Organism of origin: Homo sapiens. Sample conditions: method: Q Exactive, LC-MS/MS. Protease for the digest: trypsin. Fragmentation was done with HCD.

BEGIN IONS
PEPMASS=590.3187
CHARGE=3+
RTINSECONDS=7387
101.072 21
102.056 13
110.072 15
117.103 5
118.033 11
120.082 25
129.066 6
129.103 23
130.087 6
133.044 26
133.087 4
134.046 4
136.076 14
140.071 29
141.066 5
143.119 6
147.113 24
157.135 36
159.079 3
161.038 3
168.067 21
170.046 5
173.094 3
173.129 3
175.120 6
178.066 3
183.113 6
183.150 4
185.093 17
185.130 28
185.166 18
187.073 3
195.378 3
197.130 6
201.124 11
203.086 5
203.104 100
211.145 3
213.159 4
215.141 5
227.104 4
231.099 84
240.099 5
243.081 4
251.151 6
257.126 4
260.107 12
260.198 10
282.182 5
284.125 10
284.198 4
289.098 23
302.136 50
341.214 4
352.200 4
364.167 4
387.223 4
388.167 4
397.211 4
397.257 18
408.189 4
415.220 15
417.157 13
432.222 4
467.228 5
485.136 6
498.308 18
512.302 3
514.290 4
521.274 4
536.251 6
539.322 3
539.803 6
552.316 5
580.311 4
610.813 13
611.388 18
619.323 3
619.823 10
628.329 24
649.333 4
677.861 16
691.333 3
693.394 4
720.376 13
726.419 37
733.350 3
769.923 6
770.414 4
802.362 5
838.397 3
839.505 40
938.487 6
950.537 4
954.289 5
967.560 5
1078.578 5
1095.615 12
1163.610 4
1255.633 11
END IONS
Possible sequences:
  TQ(deam)AIVC(cam)QQLDLTHLK | confident
Mods: deamidation on Q2 and carbamidomethylation on C6
Theoretical neutral mass: 1767.9189 Da
Intensity explained: 70%
Cleavages seen: 13 of 14
Source protein: ATP-binding cassette sub-family E member 1 (ABCE1, P61221)
Position in protein: 196-210
Observed mass: 1767.934 Da
Order not fixed by the main ion series: T1-Q2
Peak identities: a2 (203.104), b2 (231.099), b3 (302.136), y7 (839.505), y6 (726.419), internal-AI-CO (157.135), internal-AI (185.130), imm. C(cam) (133.044), y10^2+ (628.329), y1 (147.113), y1-H2O (129.103), internal-C(cam)Q (289.098), imm. Q (101.072), internal-IV-CO (185.166), y5 (611.388), y3 (397.257), y4 (498.308), y11^2+ (677.861), imm. H (110.072), b4 (415.220), internal-C(cam)QQ (417.157), y9 (1095.615), internal-VC(cam) (260.107), y10 (1255.633), b3-H2O (284.125), y10-NH3^2+ (619.823), y2 (260.198), y13^2+ (769.923), y1-NH3 (130.087), internal-LT-H2O (197.130), internal-HL (251.151), y9-NH3^2+ (539.803), y8 (967.560), y9-NH3 (1078.578), internal-LT (215.141), internal-DLTH (467.228), internal-VC(cam)Q (388.167), a4 (387.223), internal-IV (213.159), b4-H2O (397.211), internal-LTH (352.200), b5 (514.290), internal-QQ (257.126), internal-AIV (284.198), y8-NH3 (950.537), imm. C(cam) iso1 (134.046), y10-H2O^2+ (619.323)